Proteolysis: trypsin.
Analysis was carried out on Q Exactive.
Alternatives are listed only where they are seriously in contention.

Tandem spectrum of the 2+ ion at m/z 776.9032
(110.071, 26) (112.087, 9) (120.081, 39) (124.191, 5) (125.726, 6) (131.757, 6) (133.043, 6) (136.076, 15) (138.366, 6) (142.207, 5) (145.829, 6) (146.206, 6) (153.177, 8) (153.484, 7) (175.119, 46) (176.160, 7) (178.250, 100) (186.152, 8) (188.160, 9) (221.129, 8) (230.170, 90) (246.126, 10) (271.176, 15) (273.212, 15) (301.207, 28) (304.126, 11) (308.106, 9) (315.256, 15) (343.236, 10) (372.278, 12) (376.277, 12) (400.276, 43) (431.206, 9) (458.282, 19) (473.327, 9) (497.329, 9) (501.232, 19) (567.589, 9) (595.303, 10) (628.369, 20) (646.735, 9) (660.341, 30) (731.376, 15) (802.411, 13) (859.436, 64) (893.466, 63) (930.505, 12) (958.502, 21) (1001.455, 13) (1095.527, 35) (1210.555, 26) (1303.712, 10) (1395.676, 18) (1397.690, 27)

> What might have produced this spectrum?
[TMT6plex]-LDSDAAGVFC[Carbamidomethyl]IR (99%)

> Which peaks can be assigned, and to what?
175.119: y1, 595.303: y4, 893.466: y8, 1095.527: y10, 1210.555: y11, 458.282: b2, 660.341: b4, 731.376: b5, 802.411: b6, 859.436: b7, 958.502: b8, 271.176: y2-NH3, 431.206: y3-NH3, 315.256: a1, 930.505: a8, 112.087: imm. R-NH3, 120.081: imm. F, 133.043: imm. C(cam), 230.170: intact tag

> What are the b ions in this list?
b2, b4, b5, b6, b7 and b8.

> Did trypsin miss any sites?
No.